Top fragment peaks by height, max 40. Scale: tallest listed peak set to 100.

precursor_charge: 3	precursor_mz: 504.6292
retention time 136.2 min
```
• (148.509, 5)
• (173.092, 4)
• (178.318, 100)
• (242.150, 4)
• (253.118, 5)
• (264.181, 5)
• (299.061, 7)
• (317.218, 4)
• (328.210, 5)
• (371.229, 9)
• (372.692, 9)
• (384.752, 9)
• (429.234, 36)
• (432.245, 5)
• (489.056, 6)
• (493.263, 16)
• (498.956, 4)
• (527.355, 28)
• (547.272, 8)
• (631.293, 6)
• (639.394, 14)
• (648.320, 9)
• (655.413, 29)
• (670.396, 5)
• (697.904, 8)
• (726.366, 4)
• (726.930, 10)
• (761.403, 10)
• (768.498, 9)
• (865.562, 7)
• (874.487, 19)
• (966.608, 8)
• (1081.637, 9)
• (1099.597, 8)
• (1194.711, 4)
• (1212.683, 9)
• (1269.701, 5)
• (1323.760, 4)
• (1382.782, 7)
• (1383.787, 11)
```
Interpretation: TAELDTLLQPLGIK
ID confidence: 99%
PTMs: none; Elemental formula: C68H118N16O22; Theoretical neutral mass: 1510.8607 Da; Mass error: +3.4 ppm; Share of listed intensity explained: 56%; Bond coverage: 13 of 13; Stretches of unproven order: none
Matched peaks: 317.218 y3; 527.355 y5; 264.181 y5++; 655.413 y6; 328.210 y6++; 768.498 y7; 384.752 y7++; 670.396 y12++; 639.394 z6; 865.562 z8; 966.608 z9; 1081.637 z10; 1194.711 z11; 1323.760 z12; 697.904 z13++; 173.092 b2; 631.293 b6; 432.245 c4; 547.272 c5; 648.320 c6; 761.403 c7; 874.487 c8; 1099.597 c10; 1212.683 c11; 1269.701 c12; 1382.782 c13; 726.366 b7-H2O; 498.956 prec-NH3+++; 242.150 internal-LQ; 1383.787 c13 isotope

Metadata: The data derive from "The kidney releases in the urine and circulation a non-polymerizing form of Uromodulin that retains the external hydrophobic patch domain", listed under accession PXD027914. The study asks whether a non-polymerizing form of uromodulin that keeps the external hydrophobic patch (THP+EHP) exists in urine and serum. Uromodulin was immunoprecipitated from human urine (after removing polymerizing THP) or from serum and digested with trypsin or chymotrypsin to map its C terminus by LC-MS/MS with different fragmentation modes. Recorded for this sample: organism: Homo sapiens; method: Orbitrap Fusion Lumos, trypsin digest, EThcD. The peptides result from digestion with trypsin. Fragmentation technique: EThcD.